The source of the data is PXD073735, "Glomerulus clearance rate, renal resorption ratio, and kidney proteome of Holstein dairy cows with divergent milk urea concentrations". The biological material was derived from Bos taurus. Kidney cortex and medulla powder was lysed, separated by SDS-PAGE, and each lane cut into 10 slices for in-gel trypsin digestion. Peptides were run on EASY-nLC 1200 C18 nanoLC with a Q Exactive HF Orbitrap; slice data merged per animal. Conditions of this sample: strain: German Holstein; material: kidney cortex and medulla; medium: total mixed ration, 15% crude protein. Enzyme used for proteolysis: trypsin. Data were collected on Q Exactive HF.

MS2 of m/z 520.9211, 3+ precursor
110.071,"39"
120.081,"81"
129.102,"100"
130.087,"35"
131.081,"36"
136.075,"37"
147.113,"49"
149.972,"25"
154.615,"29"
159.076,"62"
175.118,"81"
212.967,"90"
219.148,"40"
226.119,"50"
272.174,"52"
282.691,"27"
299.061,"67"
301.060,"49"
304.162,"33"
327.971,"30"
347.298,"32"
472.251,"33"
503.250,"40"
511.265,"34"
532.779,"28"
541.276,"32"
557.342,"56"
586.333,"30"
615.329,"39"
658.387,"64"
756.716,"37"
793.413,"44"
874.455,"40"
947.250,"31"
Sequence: SAESSPQSETSVVPR
Estimated probability: 90%
Share of listed intensity explained: 27%; Backbone bonds with an ion: 6 of 14; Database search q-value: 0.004; Source protein: Golgin A4 (GOLGA4, A0A3Q1N365); Residues: 1745-1759
Ion assignments:
110.071,"39" n/a
120.081,"81" n/a
129.102,"100" n/a
130.087,"35" n/a
131.081,"36" a(2)
136.075,"37" n/a
147.113,"49" n/a
149.972,"25" n/a
154.615,"29" n/a
159.076,"62" b(2)
175.118,"81" y(1)
212.967,"90" n/a
219.148,"40" n/a
226.119,"50" n/a
272.174,"52" y(2)
282.691,"27" n/a
299.061,"67" n/a
301.060,"49" n/a
304.162,"33" n/a
327.971,"30" n/a
347.298,"32" n/a
472.251,"33" n/a
503.250,"40" n/a
511.265,"34" n/a
532.779,"28" n/a
541.276,"32" y(10)-H2O++
557.342,"56" y(5)
586.333,"30" n/a
615.329,"39" n/a
658.387,"64" y(6)
756.716,"37" n/a
793.413,"44" n/a
874.455,"40" y(8)
947.250,"31" n/a